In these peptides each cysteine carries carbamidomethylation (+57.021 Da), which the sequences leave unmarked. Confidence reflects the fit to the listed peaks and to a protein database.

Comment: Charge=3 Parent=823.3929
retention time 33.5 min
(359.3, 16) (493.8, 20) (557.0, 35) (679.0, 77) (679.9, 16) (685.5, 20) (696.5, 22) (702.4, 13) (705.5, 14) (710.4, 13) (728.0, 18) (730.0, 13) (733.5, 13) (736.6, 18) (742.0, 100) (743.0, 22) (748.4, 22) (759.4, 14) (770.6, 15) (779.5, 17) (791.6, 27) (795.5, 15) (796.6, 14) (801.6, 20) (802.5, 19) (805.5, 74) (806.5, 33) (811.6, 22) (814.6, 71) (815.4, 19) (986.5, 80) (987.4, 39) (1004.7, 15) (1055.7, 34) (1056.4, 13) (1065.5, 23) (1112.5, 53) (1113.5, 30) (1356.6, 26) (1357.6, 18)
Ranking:
- SPDSCRPQALPCLPSTQDVPSR	fairly high, 90%
Modified residues: only the fixed ones
Formula: C101H166N32O36S2
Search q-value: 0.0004
Peak identities:
y3: 359.3
y9 2+: 493.8
b10 2+: 557.0
y12 2+: 679.0
b12 2+: 685.5
b13 2+: 742.0
y9: 986.5
y9 isotope: 987.4
b19 2+: 1055.7
b10: 1112.5
b10 isotope: 1113.5
y12: 1356.6
y12 isotope: 1357.6

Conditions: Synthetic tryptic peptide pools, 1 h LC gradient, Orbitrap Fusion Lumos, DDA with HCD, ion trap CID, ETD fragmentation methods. Conditions of this sample: run type: standard; material: synthetic tryptic peptide pool. Peptides were fragmented with CID. Low-resolution MS/MS; allow 0.5 m/z on fragment masses. Sample: chemically synthesised peptides.